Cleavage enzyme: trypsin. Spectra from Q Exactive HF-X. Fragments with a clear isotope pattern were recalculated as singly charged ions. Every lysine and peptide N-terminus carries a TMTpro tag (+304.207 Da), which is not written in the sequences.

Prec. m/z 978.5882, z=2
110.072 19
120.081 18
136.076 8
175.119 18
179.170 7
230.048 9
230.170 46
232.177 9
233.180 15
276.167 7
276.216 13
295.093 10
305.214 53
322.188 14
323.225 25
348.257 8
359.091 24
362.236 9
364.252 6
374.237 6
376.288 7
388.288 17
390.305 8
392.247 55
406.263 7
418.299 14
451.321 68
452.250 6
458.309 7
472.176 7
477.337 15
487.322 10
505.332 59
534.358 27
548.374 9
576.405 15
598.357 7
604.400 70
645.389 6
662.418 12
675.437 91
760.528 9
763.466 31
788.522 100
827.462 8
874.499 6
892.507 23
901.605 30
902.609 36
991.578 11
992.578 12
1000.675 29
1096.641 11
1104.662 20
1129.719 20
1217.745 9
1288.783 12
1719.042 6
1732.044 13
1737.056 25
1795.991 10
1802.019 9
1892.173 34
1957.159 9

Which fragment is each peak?
451.321: y1 +K
598.357: y2 +M[Oxidation]
827.462: y4 +TQ
392.247: b1 +S
505.332: b2 +L
604.400: b3 +V
675.437: b4 +A
788.522: b5 +L
901.605: b6 +L
1000.675: b7 +V
1129.719: b8 +E
534.358: y2-CH4SO
662.418: y3-CH4SO
763.466: y4-CH4SO
892.507: y5-CH4SO
991.578: y6-CH4SO
1104.662: y7-CH4SO
1217.745: y8-CH4SO
1288.783: y9-CH4SO
487.322: b2-H2O
364.252: a1
477.337: a2
576.405: a3
760.528: a5
305.214: cleaved tag
992.578: y6-CH4SO M+1

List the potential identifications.
SLVALLVETQM[Oxidation]K 0.99

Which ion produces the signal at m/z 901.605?
m/z 901.605 is identified as b6, representing the first 6 residues (SLVALL), charge 1+.